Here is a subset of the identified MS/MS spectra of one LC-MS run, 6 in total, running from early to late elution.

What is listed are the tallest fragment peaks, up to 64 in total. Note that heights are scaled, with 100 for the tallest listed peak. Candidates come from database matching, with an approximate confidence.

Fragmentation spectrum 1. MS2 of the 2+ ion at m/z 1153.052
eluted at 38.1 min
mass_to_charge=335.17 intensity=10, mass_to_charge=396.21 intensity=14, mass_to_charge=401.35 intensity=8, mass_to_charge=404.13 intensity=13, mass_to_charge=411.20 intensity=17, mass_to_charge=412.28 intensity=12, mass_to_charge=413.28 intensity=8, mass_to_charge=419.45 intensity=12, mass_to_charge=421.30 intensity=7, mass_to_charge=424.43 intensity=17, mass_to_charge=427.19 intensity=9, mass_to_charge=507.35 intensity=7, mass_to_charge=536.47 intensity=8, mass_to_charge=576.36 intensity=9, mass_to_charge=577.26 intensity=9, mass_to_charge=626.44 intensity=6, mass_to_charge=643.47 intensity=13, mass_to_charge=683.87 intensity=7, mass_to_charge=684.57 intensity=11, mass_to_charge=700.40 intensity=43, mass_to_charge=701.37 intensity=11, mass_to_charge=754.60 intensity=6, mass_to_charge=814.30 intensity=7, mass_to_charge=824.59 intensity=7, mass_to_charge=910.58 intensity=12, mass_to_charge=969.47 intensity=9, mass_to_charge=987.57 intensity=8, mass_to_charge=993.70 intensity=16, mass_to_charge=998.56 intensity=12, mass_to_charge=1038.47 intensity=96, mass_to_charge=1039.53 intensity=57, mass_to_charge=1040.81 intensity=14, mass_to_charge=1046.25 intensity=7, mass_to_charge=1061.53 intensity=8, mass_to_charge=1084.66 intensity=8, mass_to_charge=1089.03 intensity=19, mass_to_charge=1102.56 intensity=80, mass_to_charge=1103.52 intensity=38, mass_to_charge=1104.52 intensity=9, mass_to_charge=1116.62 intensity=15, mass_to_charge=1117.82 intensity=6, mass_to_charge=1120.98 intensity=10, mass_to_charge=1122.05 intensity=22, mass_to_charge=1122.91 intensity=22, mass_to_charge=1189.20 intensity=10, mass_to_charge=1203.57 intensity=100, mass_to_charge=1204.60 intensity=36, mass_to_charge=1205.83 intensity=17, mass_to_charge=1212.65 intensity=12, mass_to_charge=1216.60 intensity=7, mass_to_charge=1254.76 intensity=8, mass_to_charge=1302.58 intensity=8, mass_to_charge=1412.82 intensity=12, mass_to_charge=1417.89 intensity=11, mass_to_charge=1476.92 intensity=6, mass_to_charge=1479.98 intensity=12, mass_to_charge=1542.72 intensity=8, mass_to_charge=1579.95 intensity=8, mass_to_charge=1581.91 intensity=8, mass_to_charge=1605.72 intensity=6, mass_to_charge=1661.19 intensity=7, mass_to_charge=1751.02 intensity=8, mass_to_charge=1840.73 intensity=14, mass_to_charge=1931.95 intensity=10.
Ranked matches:
#1 (+42.01)-M(+15.99)EGQRVEVDGGIM(+15.99)EGGGQILR: fairly high, 90%
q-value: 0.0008
Peak assignments: 1203.57 [y12+], 1102.56 [b9+], 700.40 [y7+], 1103.52 [b9+ M+1], 1204.60 [y12+ M+1], 643.47 [y6+], 701.37 [y7+ M+1], 1417.89 [y14+], 969.47 [b8-H2O+], 987.57 [b8+], 401.35 [y3+], 536.47 [y10-H2O++], 1084.66 [b9-H2O+], 1216.60 [b11+], 1476.92 [b13+], 626.44 [y6-NH3+], 1605.72 [b14+]

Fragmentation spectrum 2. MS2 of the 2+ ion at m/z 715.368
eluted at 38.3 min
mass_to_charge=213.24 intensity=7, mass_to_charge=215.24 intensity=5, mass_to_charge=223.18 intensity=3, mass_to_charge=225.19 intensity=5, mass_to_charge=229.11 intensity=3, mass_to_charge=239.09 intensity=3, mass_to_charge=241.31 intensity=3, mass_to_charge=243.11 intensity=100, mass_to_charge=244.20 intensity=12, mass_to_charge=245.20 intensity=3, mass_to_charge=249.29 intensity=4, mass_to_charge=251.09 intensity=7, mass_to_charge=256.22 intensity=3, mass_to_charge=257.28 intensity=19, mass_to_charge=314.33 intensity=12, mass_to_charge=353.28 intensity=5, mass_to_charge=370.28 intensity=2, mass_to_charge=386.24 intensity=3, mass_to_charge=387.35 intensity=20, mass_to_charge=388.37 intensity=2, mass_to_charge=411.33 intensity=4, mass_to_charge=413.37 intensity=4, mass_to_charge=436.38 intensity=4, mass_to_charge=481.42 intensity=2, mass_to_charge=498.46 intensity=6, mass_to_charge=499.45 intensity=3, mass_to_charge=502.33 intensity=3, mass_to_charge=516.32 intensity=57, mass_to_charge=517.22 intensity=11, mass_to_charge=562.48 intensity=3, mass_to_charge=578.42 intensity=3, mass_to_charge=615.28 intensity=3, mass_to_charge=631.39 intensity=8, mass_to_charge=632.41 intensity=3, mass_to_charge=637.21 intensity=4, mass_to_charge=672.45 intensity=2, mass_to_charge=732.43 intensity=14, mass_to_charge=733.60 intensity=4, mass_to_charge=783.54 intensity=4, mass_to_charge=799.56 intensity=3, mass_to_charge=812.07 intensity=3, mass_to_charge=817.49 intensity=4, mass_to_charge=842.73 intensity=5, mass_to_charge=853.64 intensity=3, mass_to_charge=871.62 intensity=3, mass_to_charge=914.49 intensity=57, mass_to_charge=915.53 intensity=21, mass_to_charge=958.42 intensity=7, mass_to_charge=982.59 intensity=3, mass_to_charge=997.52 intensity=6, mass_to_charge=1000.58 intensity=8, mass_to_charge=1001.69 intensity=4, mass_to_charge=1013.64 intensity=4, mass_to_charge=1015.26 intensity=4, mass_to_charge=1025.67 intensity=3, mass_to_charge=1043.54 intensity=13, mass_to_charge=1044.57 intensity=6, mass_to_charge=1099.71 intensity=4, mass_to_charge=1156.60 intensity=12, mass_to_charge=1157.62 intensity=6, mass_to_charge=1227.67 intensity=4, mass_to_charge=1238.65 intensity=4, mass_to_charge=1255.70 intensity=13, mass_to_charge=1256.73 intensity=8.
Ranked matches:
#1 (+42.01)-AEAVERTDELVR: high, 99%
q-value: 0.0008
Peak assignments: 243.11 [b2+], 516.32 [y4+], 914.49 [b8+], 915.53 [b8+ M+1], 387.35 [y3+], 257.28 [y2-NH3+], 732.43 [y6+], 1043.54 [b9+], 1255.70 [b11+], 1156.60 [b10+], 314.33 [b3+], 517.22 [y4+ M+1], 631.39 [y5+], 1256.73 [b11+ M+1], 1000.58 [y8-NH3+], 1157.62 [b10+ M+1], 1044.57 [b9+ M+1], 225.19 [b2-H2O+], 215.24 [a2+], 733.60 [y6+ M+1], 1238.65 [b11-NH3+], 1001.69 [y8-NH3+ M+1], 1099.71 [y9-NH3+], 1227.67 [a11+], 413.37 [b4+], 799.56 [b7+], 256.22 [y2-H2O+], 632.41 [y5+ M+1], 388.37 [y3+ M+1], 370.28 [y3-NH3+]

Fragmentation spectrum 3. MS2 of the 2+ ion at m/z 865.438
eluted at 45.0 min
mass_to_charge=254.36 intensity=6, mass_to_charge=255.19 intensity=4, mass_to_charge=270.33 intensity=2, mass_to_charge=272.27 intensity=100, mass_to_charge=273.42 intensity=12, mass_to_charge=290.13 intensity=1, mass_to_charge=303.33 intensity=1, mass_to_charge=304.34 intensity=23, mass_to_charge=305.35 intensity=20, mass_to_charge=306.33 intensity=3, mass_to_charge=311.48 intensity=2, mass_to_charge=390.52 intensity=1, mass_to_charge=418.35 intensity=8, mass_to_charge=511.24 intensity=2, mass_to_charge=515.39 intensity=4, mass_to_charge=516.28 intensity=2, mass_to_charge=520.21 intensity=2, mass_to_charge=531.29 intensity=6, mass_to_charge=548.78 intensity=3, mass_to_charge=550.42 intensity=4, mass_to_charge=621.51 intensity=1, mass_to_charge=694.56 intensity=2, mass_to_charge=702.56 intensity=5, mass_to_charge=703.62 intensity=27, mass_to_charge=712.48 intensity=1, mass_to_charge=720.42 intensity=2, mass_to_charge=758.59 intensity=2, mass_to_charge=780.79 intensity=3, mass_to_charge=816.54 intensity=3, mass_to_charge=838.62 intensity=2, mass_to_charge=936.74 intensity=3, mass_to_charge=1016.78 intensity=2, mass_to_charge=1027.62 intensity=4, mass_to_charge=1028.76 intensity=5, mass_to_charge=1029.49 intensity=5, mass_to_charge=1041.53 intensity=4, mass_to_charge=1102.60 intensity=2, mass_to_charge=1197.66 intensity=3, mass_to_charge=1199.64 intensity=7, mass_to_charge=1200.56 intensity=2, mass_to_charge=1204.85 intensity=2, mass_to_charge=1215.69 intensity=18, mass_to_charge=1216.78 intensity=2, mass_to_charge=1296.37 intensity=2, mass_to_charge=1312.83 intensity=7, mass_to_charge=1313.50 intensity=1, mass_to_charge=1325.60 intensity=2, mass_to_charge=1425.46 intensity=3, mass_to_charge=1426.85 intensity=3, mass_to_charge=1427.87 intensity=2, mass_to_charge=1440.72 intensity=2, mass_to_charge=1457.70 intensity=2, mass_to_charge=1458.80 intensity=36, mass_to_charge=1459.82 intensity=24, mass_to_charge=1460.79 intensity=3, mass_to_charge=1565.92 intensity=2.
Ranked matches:
#1 (+304.21)-IIGDYFSDQDPR: fairly high, 90%
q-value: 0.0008
Peak assignments: 272.27 [y2+], 1458.80 [b10+], 703.62 [b4+], 1459.82 [b10+ M+1], 1215.69 [b8+], 418.35 [b1+], 1312.83 [y11+], 1199.64 [y10+], 254.36 [y2-H2O+], 1027.62 [y8+], 515.39 [y4+], 1197.66 [b8-H2O+], 1216.78 [b8+ M+1], 838.62 [a5+], 1200.56 [y10+ M+1]

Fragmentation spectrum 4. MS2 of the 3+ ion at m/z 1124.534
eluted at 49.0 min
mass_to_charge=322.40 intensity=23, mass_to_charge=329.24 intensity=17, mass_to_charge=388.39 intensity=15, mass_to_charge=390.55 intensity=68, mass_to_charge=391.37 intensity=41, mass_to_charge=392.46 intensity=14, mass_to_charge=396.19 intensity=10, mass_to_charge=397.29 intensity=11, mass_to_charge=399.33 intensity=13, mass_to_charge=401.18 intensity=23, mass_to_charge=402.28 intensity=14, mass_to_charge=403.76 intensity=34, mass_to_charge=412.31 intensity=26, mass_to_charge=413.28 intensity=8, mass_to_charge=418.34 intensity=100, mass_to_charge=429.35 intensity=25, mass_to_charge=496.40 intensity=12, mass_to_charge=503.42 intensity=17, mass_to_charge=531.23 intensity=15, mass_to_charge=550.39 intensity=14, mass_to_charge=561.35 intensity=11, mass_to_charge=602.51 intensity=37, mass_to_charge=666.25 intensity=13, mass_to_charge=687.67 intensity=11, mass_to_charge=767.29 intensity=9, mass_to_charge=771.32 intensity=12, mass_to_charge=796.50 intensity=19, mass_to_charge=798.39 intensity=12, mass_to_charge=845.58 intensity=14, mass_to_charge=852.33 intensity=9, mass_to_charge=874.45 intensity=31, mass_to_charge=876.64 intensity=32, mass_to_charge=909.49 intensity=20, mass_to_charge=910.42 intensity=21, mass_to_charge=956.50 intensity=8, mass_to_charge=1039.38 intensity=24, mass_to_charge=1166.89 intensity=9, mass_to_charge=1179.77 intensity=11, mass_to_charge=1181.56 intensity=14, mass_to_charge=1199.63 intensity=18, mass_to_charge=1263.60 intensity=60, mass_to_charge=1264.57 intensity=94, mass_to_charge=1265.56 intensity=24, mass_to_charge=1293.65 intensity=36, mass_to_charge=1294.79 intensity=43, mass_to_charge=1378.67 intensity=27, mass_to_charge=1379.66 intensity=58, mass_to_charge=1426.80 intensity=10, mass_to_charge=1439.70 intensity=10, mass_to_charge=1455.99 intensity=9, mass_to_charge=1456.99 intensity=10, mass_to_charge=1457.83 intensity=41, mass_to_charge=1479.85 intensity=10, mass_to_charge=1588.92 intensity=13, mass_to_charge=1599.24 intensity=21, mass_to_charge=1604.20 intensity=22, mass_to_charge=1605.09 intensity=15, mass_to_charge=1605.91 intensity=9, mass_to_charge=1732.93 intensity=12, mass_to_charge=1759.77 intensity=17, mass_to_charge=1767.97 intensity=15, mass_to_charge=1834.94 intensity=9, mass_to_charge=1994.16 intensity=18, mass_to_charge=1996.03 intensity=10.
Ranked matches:
#1 (+304.21)-LLVGASDGYLYM(+15.99)YNLDPQEGGEC(+57.02)ALM(+15.99)R: high, 99%
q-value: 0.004
Peak assignments: 418.34 [b1+], 390.55 [a1+], 1263.60 [y11+], 602.51 [a3+], 1293.65 [b10+], 1378.67 [y12+], 1599.24 [b26++], 909.49 [y8+], 1994.16 [b15+], 503.42 [a2+], 845.58 [b6+], 666.25 [y5+], 687.67 [b4+], 1456.99 [b11+], 852.33 [y7+]

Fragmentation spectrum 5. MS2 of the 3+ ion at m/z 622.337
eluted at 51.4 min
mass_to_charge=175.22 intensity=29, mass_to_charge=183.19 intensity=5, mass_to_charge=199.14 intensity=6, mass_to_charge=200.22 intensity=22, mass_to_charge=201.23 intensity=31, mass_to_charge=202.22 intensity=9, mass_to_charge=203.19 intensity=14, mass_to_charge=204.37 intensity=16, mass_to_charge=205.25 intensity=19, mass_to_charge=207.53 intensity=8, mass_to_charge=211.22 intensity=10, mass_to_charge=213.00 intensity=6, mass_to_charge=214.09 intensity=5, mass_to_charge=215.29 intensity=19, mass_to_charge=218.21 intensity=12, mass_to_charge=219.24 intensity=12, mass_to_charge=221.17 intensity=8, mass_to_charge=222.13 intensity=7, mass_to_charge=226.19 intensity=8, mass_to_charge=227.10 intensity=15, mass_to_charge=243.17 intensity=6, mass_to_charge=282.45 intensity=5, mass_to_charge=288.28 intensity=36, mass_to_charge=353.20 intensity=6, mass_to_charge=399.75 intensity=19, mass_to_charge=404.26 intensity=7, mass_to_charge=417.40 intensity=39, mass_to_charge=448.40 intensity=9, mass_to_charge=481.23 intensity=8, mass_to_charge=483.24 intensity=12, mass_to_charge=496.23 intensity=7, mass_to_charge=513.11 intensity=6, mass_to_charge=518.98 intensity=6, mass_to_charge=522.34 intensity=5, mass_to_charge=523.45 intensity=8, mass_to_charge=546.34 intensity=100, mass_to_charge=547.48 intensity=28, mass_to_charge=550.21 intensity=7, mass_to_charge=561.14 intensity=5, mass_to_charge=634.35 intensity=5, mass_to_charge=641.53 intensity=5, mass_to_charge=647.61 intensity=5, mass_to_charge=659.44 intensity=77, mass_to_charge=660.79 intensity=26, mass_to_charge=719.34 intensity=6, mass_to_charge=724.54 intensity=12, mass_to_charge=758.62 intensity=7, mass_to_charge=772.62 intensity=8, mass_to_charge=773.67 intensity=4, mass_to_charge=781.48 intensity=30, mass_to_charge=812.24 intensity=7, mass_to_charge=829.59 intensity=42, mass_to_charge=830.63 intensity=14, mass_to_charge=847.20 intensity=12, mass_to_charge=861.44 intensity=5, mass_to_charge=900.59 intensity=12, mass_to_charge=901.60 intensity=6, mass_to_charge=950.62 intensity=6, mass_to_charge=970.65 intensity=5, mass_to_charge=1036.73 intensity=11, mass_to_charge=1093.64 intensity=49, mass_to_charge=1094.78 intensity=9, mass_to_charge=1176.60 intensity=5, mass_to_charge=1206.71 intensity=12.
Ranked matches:
#1 (+304.21)-VDDM(+15.99)LAAGLLEELR: high, 99%
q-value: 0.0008
Peak assignments: 546.34 [y4+], 659.44 [y5+], 1093.64 [b8+], 829.59 [y7+], 417.40 [y3+], 288.28 [y2+], 781.48 [b4+], 175.22 [y1+], 660.79 [b10++], 830.63 [y7+ M+1], 900.59 [y8+], 1206.71 [b9+], 1036.73 [b7+], 1094.78 [b8+ M+1], 772.62 [y6+], 404.26 [b1+], 901.60 [y8+ M+1], 518.98 [b7++], 641.53 [y5-H2O+], 634.35 [b3+], 773.67 [y6+ M+1]

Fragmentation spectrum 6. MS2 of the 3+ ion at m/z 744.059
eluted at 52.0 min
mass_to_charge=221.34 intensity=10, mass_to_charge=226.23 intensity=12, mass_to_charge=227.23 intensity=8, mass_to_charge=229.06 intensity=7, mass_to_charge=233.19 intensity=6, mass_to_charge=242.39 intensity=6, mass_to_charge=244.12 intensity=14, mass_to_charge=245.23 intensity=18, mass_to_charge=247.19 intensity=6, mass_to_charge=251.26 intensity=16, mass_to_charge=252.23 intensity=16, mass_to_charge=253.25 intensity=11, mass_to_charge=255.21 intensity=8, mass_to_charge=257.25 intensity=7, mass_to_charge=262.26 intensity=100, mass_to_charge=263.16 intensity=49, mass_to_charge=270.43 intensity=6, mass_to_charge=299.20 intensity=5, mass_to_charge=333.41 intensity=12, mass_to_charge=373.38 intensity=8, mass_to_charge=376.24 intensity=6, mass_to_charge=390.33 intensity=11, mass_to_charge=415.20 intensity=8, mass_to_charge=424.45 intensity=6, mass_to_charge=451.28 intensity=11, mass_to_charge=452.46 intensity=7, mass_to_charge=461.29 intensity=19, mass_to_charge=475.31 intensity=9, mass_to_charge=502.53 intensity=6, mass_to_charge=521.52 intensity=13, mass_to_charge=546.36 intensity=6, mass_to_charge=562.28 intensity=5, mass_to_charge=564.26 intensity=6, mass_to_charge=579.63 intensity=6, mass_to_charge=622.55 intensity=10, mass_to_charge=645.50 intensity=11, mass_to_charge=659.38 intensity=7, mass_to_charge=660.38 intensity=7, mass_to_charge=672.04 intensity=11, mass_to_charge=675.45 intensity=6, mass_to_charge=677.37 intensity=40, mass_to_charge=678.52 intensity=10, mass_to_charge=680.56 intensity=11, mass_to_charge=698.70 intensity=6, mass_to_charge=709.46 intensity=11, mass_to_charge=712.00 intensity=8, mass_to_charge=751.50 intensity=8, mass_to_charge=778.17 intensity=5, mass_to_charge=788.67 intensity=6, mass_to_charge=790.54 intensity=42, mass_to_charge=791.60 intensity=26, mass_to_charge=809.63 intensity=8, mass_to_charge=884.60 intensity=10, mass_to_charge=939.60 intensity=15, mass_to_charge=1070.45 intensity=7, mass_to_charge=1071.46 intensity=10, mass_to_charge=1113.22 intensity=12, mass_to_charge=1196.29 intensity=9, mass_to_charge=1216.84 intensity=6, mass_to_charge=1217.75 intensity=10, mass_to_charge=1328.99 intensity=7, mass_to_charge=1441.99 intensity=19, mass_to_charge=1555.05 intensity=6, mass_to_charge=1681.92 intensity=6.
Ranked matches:
#1 (+304.21)-AVFFDLDNTLIDTAGASR: high, 99%
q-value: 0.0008
Peak assignments: 262.26 [y2+], 790.54 [y8+], 677.37 [y7+], 791.60 [y8+ M+1], 461.29 [y5+], 245.23 [y2-NH3+], 333.41 [y3+], 390.33 [y4+], 884.60 [b5+], 678.52 [y7+ M+1], 622.55 [b3+], 475.31 [b2+], 712.00 [b10-H2O++], 751.50 [b4-H2O+], 660.38 [y7-NH3+], 659.38 [y7-H2O+], 376.24 [b1+], 562.28 [y6+]

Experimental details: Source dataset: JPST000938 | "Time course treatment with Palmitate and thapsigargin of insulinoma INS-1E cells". The specimen is from Rattus rattus. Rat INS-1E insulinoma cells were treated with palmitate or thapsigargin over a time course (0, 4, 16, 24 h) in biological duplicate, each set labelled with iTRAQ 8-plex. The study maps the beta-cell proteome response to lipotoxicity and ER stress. Conditions of this sample: material: INS-1E insulinoma cells; strain: INS-1E. Proteins were digested with trypsin. Peptides were fragmented with CID and the spectra were recorded on LTQ Orbitrap Velos. Expect fragment mass errors of up to 0.5 m/z.